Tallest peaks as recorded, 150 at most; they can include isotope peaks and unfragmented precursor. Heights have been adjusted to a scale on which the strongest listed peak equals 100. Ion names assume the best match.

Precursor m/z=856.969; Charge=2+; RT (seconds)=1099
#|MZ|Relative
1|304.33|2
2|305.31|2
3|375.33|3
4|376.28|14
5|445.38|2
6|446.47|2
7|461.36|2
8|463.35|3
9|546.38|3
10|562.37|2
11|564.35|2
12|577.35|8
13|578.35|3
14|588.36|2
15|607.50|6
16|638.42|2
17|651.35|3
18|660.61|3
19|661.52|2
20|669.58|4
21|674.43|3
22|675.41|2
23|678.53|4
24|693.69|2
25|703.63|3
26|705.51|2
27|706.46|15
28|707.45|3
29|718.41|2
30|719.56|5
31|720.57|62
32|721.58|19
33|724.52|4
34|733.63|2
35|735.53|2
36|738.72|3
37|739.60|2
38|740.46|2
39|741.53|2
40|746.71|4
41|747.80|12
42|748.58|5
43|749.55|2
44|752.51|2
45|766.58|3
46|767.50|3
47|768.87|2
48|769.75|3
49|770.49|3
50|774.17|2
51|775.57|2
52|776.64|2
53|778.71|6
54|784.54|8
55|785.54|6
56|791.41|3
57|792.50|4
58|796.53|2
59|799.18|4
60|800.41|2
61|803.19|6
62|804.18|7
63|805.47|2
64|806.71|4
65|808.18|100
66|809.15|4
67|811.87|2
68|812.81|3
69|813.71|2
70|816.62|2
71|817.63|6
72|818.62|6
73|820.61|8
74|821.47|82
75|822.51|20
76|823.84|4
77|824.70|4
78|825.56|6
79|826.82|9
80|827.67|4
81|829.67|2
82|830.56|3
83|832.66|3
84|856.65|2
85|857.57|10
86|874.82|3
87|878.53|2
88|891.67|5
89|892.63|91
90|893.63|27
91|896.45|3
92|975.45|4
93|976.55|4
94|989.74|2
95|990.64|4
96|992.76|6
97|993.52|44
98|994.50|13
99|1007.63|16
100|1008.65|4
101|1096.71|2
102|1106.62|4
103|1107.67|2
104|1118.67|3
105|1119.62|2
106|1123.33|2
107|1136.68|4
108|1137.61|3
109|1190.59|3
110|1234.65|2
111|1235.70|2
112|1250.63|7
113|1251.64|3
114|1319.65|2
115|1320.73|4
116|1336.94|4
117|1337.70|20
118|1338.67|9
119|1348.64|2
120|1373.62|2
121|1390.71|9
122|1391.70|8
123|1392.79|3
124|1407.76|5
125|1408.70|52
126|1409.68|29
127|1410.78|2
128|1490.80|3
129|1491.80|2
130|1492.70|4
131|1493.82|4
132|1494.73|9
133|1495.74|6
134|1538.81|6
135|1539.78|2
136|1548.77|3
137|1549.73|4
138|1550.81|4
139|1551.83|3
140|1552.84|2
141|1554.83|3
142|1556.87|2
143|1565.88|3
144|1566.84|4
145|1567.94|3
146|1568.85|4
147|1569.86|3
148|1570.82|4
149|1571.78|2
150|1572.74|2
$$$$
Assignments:
y_2+ +K[+304.2054]R	607.50
y_3+ +I	720.57
y_5+ +GD	892.63
y_6+ +D	1007.63
y_7+ +E	1136.68
y_8+ +N	1250.63
y_9+ +S	1337.70
b_1+ +[+304.2054]-A	376.28
b_2+ +S	463.35
b_3+ +N	577.35
b_4+ +E	706.46
b_5+ +D	821.47
b_6+ +G	878.53
b_7+ +D	993.52
b_8+ +I	1106.62
b_9+ +K[+304.2054]	1538.81
y_4-H2O+	817.63
y_6-NH3+	990.64
y_7-H2O+	1118.67
y_9-NH3+	1320.73
b_2-H2O+	445.38
b_7-H2O+	975.45
b_7-NH3+	976.55
a_4+	678.53
b_3+ isotope	578.35
b_4+ isotope	707.45
y_3+ isotope	721.58
b_5+ isotope	822.51
y_5+ isotope	893.63
b_7+ isotope	994.50
y_6+ isotope	1008.65
b_8+ isotope	1107.67
y_7+ isotope	1137.61
y_8+ isotope	1251.64
y_9+ isotope	1338.67
b_9+ isotope	1539.78
Suggested sequence: [+304.2054]-ASNEDGDIK[+304.2054]R
Estimated probability: 0.99
Alternative assignments: none
Mods: an iTRAQ 8-plex tag on the N-terminus and an iTRAQ 8-plex tag on K9
Chemical formula: C57[13C]14H121N21[15N]2O25
Matched intensity: 48%
Bonds covered: 9 of 9
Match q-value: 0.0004
Protein: SUMO-activating enzyme subunit 2 (Uba2, B1WC32)
Precursor neutral mass: 1711.923 Da

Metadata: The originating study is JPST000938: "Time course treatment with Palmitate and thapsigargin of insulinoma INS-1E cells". Source species: Rattus rattus. Conditions of this sample: material: INS-1E insulinoma cells; strain: INS-1E. Cleaved with trypsin. How were the spectra acquired? On LTQ Orbitrap Velos, using CID. Expect fragment mass errors of up to 0.5 m/z.